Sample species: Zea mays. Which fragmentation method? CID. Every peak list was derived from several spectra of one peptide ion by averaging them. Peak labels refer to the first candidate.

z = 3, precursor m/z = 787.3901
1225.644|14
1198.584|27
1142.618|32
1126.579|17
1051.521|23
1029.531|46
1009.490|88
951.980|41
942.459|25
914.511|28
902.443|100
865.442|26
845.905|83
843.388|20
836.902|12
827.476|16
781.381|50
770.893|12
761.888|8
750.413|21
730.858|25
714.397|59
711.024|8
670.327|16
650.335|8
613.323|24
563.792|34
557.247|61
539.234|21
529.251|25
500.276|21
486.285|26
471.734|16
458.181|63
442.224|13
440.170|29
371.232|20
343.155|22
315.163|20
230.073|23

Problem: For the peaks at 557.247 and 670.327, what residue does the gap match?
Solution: The distance between the peaks is 113.080, which fits the residue mass of leucine or isoleucine (L/I), 113.084.

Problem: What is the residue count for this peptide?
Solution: Residue count: 20.

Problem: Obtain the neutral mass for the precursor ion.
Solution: 2359.148 Da, where the mass equals 3 times (m/z − 1.00728).

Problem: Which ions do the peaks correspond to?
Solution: 902.443 (y14(2+)), 1009.490 (y16(2+)), 845.905 (y13(2+)), 458.181 (b5), 557.247 (b6), 781.381 (y12(2+)), 951.980 (y15(2+)), 440.170 (b5-H2O), 1198.584 (y9), 865.442 (y7), 529.251 (a6), 730.858 (y11(2+)), 1051.521 (y8), 230.073 (b3), 343.155 (b4), 500.276 (y4), 539.234 (b6-H2O), 750.413 (y6), 371.232 (y3), 315.163 (a4), 670.327 (b7), 836.902 (y13-H2O(2+)), 711.024 (y17(3+))

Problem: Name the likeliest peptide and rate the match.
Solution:
1. DGGLDVIETYVFWDIHEPVR (prob. 99%)